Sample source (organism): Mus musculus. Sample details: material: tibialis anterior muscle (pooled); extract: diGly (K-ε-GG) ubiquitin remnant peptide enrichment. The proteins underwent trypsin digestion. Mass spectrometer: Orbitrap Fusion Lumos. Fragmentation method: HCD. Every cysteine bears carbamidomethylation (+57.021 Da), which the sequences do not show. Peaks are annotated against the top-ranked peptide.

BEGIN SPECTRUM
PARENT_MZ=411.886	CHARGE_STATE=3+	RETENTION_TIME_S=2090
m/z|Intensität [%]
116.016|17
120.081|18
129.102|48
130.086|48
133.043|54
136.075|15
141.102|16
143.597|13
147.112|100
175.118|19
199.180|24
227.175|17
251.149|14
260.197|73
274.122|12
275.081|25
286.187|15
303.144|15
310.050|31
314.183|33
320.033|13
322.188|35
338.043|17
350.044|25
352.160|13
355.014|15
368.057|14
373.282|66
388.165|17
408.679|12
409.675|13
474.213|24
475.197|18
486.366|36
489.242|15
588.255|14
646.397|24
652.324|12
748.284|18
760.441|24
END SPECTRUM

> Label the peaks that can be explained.
- y1, 147.112
- y2, 260.197
- y3, 373.282
- y4, 486.366
- y5, 646.397
- y6, 760.441
- b2, 314.183
- b3, 474.213
- b4, 588.255
- b5, 748.284
- y1-18, 129.102
- y1-17, 130.086
- a2, 286.187
- internal LL-28, 199.180
- internal LL, 227.175
- internal CL, 274.122
- internal CN, 275.081
- internal NCL, 388.165
- C(cam) immonium, 133.043

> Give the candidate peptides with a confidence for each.
- K(+114.04)ACNCLLLK (0.99)